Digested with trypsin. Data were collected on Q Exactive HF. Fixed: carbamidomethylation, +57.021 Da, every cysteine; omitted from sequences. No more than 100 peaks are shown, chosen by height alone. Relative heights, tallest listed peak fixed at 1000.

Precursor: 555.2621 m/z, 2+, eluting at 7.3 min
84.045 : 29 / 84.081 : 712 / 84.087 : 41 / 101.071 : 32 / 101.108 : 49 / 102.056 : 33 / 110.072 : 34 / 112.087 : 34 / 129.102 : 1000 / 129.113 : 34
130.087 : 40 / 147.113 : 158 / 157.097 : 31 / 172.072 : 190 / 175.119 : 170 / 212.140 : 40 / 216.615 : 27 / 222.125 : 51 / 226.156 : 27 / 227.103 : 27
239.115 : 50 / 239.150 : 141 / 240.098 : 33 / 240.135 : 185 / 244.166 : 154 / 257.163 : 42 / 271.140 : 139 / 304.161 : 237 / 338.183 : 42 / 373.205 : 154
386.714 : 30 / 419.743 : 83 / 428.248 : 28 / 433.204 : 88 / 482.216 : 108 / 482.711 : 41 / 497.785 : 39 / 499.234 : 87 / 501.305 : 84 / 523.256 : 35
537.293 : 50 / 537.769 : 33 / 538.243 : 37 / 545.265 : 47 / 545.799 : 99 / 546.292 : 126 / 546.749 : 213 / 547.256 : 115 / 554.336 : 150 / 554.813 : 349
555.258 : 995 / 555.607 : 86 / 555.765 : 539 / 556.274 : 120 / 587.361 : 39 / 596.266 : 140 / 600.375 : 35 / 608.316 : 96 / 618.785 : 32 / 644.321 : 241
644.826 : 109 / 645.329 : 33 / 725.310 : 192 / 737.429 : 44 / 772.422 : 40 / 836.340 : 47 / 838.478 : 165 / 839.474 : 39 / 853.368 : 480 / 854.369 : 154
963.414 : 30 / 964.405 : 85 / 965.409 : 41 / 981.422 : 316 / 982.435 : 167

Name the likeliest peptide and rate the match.
KQQEYEER
Assignment confidence: high
Other candidates: -

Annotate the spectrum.
84.05 -> imm(E-H2O) | 84.08 -> imm(K-NH3) | 101.07 -> imm(Q) | 101.11 -> a(1) | 102.06 -> imm(E) | 112.09 -> imm(R-NH3) | 129.11 -> imm(R) | 175.12 -> y(1) | 239.15 -> b(2)-H2O | 240.14 -> b(2)-NH3 | 257.16 -> b(2) | 304.16 -> y(2) | 433.20 -> y(3) | 482.22 -> y(7)-H2O++ | 546.75 -> prec-NH3++ | 596.27 -> y(4) | 725.31 -> y(5) | 836.34 -> y(6)-NH3 | 853.37 -> y(6) | 854.37 -> y(6) isotope | 963.41 -> y(7)-H2O | 964.41 -> y(7)-NH3 | 965.41 -> y(7)-NH3 isotope | 981.42 -> y(7)

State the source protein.
Moesin/ezrin/radixin homolog 1 (A0A7M7TEJ8), residues 376 to 383; it is shared, with other genes numbering 7.

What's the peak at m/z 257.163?
The peak at m/z 257.163 is b(2): the first 2 residues (KQ), charge 1+.

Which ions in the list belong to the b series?
b2.

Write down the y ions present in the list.
y1, y2, y3, y4, y5, y6 and y7.